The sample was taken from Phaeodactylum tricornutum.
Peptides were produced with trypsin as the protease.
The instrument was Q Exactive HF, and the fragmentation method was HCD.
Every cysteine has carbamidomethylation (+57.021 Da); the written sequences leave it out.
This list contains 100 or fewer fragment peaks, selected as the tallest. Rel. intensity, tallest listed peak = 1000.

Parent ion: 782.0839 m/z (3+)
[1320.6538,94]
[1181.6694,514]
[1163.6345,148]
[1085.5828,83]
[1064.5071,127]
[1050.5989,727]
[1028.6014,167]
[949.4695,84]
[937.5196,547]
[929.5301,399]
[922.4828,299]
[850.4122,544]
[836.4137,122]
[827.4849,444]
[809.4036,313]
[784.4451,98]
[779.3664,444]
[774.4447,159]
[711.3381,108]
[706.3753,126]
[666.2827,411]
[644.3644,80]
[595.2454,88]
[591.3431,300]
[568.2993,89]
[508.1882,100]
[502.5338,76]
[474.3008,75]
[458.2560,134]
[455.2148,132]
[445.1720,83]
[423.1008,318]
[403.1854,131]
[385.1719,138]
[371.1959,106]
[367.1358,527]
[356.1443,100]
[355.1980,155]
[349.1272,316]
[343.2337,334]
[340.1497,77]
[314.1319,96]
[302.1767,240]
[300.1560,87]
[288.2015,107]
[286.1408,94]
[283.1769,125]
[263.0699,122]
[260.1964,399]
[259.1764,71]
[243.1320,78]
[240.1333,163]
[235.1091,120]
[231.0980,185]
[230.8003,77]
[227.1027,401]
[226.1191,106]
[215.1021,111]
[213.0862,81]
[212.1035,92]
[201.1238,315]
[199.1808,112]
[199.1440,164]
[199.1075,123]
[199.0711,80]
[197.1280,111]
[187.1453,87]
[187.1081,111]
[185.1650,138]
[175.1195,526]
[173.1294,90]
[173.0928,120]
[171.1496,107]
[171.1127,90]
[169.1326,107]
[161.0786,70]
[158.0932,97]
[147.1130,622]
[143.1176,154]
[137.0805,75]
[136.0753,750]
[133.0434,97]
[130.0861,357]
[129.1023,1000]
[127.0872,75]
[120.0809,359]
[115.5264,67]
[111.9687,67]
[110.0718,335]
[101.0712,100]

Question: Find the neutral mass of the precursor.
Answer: Result 2343.230 Da; calc: (m/z − 1.00728) × 3.

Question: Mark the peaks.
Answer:
- imm H, 110.07
- y1-H2O, 129.10
- y1-NH3, 130.09
- y1, 147.11
- y3++, 187.15
- y2, 260.20
- int(AVD), 286.14
- int(IDA), 300.16
- b3-H2O, 349.13
- int(PEK), 355.20
- int(PEE), 356.14
- b3, 367.14
- int(PEEV), 455.21
- int(PEEVI), 568.30
- y10++, 591.34
- b5, 595.25
- b6, 666.28
- y14-H2O++, 774.44
- b7, 779.37
- y7, 827.48
- b8, 850.41
- b9, 949.47
- b10, 1064.51
- y10, 1181.67

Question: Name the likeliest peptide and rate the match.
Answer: NDHIDALAVDVPEKPEEVILK
Chance of being right: 0.99
Not ruled out: none close
Further peaks fit a co-eluting peptide: M[Oxidation]DCLVATLSVDPVK, 2+, precursor 782.39. Ions: b2 263.07, y3 343.23, b3 423.10, y6 644.36, y9 929.53, y10 1028.60